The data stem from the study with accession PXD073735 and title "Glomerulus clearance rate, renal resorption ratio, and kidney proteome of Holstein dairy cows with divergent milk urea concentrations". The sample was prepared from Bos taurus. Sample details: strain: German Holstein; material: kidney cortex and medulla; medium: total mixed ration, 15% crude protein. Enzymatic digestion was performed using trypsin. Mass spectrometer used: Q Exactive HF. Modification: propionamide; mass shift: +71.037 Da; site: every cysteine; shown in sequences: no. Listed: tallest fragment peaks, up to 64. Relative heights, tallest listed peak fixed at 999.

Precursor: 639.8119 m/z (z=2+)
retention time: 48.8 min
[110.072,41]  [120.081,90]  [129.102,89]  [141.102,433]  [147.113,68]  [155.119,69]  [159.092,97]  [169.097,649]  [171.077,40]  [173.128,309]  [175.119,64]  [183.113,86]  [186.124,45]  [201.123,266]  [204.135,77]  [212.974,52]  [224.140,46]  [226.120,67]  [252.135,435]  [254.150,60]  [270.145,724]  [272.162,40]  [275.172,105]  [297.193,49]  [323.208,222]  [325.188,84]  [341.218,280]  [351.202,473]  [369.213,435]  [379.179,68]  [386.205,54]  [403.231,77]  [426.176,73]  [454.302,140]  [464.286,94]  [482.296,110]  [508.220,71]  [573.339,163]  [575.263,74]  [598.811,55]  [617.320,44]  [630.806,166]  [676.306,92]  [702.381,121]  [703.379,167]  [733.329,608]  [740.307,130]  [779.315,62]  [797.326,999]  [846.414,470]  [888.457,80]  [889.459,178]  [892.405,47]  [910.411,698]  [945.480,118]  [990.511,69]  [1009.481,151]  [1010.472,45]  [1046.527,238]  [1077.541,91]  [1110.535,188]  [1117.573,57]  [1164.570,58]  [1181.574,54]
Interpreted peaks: y1 +R = 175.119, y3 +M[Oxidation]G = 379.179, y4 +E = 508.220, y6 +TM = 740.307, y7 +G = 797.326, y8 +L = 910.411, y9 +V = 1009.481, y10 +T = 1110.535, y11 +A = 1181.574, b2 +PA = 169.097, b3 +T = 270.145, b4 +V = 369.213, b5 +L = 482.296, y5-CH4SO = 575.263, y6-CH4SO = 676.306, y7-CH4SO = 733.329, y7-H2O = 779.315, y8-CH4SO = 846.414, y8-H2O = 892.405, y9-CH4SO = 945.480, y10-CH4SO = 1046.527, y11-CH4SO = 1117.573, b3-H2O = 252.135, b4-H2O = 351.202, b5-H2O = 464.286, a2 = 141.102, a4 = 341.218, a5 = 454.302, precursor-H2O^2 = 630.806, int TV-CO = 173.128, int TV-H2O = 183.113, int TV = 201.123, int ATV-H2O = 254.150, int ATV = 272.162
Best match: PATVLGTMEM[Oxidation]GR, 98%
Mods: oxidation on M10 | Chemical formula: C52H91N15O18S2 | Calculated monoisotopic mass: 1277.6108 Da | Precursor mass error: -1.2 ppm | Cleavages seen: 9 of 11 | Protein match: Aldo-keto reductase family 7 member A2 (AKR7A2, A0AAA9S338) | Neutral mass: 1277.609 Da